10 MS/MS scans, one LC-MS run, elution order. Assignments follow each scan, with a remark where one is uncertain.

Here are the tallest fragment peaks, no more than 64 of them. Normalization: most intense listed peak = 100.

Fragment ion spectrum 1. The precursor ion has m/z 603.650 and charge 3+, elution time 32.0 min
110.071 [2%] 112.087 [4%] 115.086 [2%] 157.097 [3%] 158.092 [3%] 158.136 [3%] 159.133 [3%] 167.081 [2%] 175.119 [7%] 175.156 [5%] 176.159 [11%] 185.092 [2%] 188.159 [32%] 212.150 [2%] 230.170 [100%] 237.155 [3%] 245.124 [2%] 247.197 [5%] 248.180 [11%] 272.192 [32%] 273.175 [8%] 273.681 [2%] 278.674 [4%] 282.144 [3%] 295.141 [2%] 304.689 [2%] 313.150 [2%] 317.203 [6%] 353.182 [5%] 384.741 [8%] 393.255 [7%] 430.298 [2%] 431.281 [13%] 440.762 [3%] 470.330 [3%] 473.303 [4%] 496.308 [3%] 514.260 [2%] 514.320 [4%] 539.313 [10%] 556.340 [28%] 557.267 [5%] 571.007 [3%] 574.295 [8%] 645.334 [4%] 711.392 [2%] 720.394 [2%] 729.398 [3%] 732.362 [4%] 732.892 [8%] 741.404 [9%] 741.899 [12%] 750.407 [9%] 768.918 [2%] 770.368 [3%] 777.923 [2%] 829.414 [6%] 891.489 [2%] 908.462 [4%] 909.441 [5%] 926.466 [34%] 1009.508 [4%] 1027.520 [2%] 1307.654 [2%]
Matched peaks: nothing assigned
Best candidate: no confident match
Measured neutral mass: 1807.928 Da

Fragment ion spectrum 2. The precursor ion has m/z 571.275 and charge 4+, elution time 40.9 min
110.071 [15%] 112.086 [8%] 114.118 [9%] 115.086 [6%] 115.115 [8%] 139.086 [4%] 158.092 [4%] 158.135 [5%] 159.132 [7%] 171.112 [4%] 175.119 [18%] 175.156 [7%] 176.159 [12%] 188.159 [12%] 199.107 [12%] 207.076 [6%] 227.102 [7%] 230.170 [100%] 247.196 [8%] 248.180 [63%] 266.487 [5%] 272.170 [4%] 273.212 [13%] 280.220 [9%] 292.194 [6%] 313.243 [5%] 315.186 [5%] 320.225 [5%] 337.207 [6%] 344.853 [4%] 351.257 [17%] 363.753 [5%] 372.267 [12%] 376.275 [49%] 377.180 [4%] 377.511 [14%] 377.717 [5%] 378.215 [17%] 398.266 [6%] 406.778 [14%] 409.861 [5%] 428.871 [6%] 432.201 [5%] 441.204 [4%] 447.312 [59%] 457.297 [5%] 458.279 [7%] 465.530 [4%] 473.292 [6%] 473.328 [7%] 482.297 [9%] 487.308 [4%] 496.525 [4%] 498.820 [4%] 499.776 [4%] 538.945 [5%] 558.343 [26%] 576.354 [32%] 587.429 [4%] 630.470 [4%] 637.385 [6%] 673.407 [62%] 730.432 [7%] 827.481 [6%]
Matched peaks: nothing assigned
Best candidate: unknown
Measured neutral mass: 2281.071 Da

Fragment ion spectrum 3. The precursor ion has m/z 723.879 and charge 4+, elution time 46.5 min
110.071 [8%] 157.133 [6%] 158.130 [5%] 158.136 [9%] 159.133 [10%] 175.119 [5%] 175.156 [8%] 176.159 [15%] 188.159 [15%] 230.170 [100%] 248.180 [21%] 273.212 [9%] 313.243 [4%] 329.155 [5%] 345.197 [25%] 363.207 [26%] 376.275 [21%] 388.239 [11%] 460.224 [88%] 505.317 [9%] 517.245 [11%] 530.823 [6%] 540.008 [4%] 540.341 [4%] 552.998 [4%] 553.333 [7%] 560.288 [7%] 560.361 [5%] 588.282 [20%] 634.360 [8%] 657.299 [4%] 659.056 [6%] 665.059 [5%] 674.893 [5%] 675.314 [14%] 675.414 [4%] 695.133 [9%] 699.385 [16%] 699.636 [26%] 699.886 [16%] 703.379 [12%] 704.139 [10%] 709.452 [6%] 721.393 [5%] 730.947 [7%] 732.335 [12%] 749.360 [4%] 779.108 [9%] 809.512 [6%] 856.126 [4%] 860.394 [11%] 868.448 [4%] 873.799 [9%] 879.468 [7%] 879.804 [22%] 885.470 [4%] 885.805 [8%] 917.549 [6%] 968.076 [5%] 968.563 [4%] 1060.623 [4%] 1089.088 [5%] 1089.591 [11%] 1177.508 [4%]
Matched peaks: nothing assigned
Best candidate: not identified
Measured neutral mass: 2891.487 Da

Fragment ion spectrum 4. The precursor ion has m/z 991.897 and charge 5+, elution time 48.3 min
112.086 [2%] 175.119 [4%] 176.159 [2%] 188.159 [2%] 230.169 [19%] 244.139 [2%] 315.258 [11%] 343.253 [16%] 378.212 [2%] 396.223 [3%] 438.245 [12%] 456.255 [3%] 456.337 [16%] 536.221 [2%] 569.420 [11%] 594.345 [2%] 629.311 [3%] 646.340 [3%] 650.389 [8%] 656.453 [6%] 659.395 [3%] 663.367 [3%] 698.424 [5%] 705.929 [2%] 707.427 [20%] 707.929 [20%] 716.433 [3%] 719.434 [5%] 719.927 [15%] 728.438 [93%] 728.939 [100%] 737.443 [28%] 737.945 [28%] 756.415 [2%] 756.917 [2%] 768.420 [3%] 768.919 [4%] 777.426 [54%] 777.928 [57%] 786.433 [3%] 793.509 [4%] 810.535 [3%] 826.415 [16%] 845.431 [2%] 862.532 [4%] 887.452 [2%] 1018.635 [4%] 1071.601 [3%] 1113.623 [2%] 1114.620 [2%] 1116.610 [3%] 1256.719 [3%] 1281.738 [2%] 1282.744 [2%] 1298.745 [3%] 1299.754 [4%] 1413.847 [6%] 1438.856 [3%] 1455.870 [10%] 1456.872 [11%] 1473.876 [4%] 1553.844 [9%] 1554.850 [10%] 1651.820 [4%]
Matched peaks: nothing assigned
Best candidate: no confident match
Measured neutral mass: 4954.449 Da

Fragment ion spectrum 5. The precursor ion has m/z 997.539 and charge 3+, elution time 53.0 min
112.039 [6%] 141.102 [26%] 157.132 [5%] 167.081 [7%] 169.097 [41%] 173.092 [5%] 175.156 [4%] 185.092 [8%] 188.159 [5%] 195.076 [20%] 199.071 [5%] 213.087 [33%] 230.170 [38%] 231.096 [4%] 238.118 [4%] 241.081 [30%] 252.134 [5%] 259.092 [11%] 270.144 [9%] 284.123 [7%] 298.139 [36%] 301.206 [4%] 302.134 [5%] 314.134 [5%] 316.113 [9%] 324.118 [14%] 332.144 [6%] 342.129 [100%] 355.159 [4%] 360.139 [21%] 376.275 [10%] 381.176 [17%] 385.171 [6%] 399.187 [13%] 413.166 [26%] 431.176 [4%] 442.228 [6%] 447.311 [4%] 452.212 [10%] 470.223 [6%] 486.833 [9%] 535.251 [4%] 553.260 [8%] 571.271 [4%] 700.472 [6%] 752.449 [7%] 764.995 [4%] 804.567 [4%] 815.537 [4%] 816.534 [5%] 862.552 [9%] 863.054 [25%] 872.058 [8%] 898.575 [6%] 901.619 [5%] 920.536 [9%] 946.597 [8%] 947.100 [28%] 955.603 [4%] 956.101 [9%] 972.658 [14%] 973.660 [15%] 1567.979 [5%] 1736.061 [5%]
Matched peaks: nothing assigned
Best candidate: unknown
Measured neutral mass: 2989.595 Da

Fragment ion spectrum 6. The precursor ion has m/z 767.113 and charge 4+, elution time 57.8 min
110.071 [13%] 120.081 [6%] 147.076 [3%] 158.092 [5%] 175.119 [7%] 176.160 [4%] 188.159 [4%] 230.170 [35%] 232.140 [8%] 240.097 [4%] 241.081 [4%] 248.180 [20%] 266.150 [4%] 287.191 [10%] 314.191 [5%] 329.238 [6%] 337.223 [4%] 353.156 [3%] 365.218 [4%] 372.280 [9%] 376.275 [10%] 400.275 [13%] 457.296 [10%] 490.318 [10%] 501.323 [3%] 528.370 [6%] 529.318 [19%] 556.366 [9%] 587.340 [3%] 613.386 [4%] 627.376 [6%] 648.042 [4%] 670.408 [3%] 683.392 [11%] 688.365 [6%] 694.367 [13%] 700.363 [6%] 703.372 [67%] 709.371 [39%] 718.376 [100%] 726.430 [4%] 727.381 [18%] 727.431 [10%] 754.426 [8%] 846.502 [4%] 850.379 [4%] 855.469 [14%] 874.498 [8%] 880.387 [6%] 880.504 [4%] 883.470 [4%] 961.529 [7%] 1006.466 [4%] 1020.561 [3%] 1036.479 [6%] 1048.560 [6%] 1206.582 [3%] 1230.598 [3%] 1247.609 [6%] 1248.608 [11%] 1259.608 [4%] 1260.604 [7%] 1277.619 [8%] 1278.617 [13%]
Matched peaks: nothing assigned
Best candidate: no reliable match
Measured neutral mass: 3064.423 Da

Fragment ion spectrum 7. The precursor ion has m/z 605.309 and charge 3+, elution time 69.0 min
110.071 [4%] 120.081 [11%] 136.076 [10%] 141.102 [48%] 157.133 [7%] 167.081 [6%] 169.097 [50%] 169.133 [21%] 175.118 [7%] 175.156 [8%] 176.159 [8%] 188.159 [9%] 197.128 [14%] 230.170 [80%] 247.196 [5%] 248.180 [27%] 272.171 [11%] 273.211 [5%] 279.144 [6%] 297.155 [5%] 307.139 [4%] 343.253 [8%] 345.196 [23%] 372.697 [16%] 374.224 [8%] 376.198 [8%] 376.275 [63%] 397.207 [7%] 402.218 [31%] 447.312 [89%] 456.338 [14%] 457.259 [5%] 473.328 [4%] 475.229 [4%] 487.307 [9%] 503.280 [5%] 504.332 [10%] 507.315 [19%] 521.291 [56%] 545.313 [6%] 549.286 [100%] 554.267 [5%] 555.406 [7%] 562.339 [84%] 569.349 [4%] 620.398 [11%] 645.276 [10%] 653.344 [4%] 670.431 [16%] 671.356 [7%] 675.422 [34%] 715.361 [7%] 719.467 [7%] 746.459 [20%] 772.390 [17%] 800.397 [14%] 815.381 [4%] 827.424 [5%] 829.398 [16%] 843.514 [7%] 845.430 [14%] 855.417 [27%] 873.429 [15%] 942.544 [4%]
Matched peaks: nothing assigned
Best candidate: not identified
Measured neutral mass: 1812.905 Da

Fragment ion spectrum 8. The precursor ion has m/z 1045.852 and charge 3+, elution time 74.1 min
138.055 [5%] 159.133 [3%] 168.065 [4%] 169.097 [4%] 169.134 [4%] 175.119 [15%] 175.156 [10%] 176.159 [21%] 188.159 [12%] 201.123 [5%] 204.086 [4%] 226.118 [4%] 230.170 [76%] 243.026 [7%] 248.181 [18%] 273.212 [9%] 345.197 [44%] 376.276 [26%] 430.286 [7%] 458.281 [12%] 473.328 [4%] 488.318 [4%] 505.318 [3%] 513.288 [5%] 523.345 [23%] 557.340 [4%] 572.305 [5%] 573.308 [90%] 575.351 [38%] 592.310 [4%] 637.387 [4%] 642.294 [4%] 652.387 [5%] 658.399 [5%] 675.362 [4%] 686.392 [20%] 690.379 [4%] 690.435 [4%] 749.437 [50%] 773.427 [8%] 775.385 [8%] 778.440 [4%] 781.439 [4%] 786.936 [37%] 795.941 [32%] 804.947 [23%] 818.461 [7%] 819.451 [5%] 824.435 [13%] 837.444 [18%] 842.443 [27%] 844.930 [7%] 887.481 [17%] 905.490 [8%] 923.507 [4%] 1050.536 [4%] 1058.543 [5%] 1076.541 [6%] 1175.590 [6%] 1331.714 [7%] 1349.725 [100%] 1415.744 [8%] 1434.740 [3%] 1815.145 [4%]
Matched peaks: nothing assigned
Best candidate: no peptide assigned
Measured neutral mass: 3134.534 Da

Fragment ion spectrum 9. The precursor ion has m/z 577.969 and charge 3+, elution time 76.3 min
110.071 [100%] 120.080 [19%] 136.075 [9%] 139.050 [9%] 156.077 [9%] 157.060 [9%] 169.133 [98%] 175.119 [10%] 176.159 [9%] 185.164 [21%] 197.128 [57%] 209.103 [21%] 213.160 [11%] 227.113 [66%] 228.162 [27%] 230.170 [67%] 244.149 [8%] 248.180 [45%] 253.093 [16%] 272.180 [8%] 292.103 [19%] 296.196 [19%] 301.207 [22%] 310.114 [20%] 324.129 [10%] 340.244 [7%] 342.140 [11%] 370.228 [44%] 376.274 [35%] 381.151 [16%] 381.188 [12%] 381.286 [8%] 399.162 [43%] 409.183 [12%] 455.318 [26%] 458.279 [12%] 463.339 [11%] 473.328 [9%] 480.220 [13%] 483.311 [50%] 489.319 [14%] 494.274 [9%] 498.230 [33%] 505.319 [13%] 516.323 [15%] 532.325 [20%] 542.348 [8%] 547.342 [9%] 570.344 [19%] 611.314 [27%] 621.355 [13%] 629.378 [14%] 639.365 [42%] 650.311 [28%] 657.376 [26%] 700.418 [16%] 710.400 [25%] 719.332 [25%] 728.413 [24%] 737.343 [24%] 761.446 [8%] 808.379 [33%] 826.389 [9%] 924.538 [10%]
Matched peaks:
* 227.11 = y2
* 342.14 = y3
* 399.16 = y4
* 498.23 = y5
* 611.31 = y6
* 301.21 = b1
* 826.39 = b6
* 209.10 = y2-H2O
* 324.13 = y3-H2O
* 381.15 = y4-H2O
* 480.22 = y5-H2O
* 370.23 = b2-H3PO4
* 483.31 = b3-H3PO4
* 570.34 = b4-H3PO4
* 650.31 = b4-H2O
* 657.38 = b5-H3PO4
* 737.34 = b5-H2O
* 728.41 = b6-H3PO4
* 808.38 = b6-H2O
* 924.54 = b8-H3PO4
* 169.13 = internal PV-CO
* 185.16 = internal VL-CO
* 197.13 = internal PV
* 213.16 = internal VL
* 253.09 = internal DH
* 296.20 = internal PVV
* 310.11 = internal GDH
* 409.18 = internal VGDH
* 110.07 = imm(H)
* 230.17 = cleaved tag
Best candidate: (tmt)-AS(ph)LSSAPVVLVGDHA (0.99)
Formula: C70[13C]4H124N18[15N]O26P
Theoretical neutral mass: 1730.8807 Da
Explained intensity: 64%
Measured neutral mass: 1730.885 Da

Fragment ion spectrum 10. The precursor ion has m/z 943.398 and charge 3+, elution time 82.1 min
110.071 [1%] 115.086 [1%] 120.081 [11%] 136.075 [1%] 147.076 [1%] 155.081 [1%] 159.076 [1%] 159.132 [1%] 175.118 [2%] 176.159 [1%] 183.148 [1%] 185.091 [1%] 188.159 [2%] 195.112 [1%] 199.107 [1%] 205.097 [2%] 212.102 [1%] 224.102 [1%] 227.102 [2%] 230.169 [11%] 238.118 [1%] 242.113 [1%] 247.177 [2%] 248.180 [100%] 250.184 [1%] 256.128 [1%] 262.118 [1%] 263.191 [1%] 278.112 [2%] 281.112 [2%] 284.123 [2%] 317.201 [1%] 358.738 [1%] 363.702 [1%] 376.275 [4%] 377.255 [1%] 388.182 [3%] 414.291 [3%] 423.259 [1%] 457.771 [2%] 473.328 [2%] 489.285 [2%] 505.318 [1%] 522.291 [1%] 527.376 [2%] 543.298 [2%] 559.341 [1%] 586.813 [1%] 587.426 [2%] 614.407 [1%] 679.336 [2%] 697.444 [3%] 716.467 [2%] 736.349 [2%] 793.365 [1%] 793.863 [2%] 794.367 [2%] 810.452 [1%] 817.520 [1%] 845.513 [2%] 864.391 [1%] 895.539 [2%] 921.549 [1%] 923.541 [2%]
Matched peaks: nothing assigned
Best candidate: not identified
Measured neutral mass: 2827.172 Da

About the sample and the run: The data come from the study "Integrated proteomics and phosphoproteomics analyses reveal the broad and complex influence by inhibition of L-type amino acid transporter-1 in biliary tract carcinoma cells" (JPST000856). Sample: Homo sapiens. Experimental condition: strain: KKU-213; material: biliary tract cancer cells; extract: IMAC phosphopeptide enrichment. The protein sample was treated with trypsin for digestion. Recorded on Q Exactive.